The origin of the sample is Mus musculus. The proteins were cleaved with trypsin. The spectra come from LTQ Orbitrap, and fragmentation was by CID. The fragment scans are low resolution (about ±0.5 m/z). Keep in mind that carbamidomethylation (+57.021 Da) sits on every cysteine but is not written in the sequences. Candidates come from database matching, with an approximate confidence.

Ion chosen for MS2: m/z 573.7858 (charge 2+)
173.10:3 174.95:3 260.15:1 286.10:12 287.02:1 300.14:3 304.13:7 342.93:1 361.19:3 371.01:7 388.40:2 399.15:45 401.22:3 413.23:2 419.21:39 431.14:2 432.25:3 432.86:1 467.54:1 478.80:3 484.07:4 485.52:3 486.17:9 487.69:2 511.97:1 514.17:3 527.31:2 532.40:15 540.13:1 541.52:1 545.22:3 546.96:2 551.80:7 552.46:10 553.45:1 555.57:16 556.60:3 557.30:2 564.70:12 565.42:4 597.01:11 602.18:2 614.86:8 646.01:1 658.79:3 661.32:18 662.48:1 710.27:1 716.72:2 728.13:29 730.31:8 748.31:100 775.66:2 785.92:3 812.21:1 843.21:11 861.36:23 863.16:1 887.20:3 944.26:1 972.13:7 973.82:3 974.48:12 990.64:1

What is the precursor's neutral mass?
First m/z − 1.00728, then × 2: 1145.557 Da.

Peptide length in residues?
It contains 9 residues.

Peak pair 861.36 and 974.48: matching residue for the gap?
Peak-to-peak difference 113.12; matches leucine or isoleucine (L/I), residue mass 113.08.

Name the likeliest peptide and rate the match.
(carb)-ELISELDER (0.90)

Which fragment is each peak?
748.31 y6, 399.15 b3, 419.21 y3, 861.36 y7, 661.32 y5, 532.40 y4, 286.10 b2, 974.48 y8, 564.70 prec-H2O^2, 843.21 b7, 486.17 b4, 730.31 y6-H2O, 304.13 y2, 514.17 y4-H2O, 173.10 b1, 174.95 y1, 401.22 y3-H2O, 431.14 y7^2, 487.69 y8^2, 662.48 y5 M+1

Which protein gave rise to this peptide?
Serine protease inhibitor A3K (Serpina3k, P07759), residues 193 to 201.

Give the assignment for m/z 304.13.
For m/z 304.13, the assignment is y2: the last 2 residues (ER), charge 1+.

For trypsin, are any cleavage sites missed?
No site was missed.